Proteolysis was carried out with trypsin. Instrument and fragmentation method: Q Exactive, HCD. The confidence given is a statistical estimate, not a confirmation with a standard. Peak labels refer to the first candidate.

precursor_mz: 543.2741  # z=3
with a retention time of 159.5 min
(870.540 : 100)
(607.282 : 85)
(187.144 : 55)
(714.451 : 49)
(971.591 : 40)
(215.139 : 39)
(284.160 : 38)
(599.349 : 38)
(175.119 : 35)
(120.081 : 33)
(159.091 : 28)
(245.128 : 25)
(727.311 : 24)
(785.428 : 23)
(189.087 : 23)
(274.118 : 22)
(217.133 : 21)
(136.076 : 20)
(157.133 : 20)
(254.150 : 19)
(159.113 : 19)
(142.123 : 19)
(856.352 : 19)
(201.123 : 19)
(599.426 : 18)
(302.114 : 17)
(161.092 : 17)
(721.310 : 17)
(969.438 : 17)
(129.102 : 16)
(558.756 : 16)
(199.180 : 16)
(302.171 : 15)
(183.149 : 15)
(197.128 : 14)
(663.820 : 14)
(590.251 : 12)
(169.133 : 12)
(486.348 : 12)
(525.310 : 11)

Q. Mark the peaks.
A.
m/z 175.119: y1
m/z 590.251: y5
m/z 727.311: y6
m/z 856.352: y7
m/z 969.438: y8
m/z 558.756: y9²⁺
m/z 607.282: y10²⁺
m/z 663.820: y11²⁺
m/z 189.087: b2
m/z 302.171: b3
m/z 284.160: b3-H2O
m/z 161.092: a2
m/z 120.081: imm. F

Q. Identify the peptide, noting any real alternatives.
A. TSLIPFLEHDDANR, 99%

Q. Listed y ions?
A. y1, y5, y6, y7, y8, y9, y10 and y11.